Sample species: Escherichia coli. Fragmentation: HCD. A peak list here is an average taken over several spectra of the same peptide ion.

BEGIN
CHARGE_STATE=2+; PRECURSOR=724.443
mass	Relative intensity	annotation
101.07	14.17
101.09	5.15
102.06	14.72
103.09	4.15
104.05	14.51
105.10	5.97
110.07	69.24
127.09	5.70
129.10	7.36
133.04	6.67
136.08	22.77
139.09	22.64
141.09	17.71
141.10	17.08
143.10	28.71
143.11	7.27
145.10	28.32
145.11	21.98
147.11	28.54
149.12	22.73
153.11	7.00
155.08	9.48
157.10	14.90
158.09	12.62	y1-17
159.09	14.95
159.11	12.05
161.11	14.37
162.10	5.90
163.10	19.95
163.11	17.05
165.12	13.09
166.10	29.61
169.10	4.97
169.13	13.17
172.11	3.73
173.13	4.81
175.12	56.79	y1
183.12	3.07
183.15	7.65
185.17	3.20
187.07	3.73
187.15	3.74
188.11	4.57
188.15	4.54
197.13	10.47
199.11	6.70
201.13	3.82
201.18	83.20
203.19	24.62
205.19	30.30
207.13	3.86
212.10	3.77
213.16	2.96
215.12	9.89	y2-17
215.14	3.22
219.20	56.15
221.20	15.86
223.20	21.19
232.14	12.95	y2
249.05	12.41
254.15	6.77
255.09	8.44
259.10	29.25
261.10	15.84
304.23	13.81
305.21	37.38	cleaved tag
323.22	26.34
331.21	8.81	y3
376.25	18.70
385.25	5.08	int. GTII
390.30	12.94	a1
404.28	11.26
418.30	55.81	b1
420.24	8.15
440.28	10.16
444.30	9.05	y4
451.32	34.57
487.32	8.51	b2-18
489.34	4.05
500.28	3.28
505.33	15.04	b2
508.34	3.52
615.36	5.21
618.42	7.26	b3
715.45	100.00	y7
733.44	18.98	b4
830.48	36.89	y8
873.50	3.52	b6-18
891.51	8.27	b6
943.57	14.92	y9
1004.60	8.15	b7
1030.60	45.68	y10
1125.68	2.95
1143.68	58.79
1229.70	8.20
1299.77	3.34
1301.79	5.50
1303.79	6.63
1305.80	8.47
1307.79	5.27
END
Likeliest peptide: [+304.2054]-LSLN[+0.9840]GTIIVGR
Chance of being right: 0.99
Runners-up: none
Mods: an iTRAQ 8-plex tag on the N-terminus and deamidation on N4
Molecular formula: C57[13C]7H114N17[15N]O19
Theoretical neutral mass: 1446.8713 Da
Backbone bonds with an ion: 9 of 10
From protein: Fumarate hydratase class I, aerobic (fumA, P0AC33)
Protein positions: 383-393
Protein's organism: Escherichia coli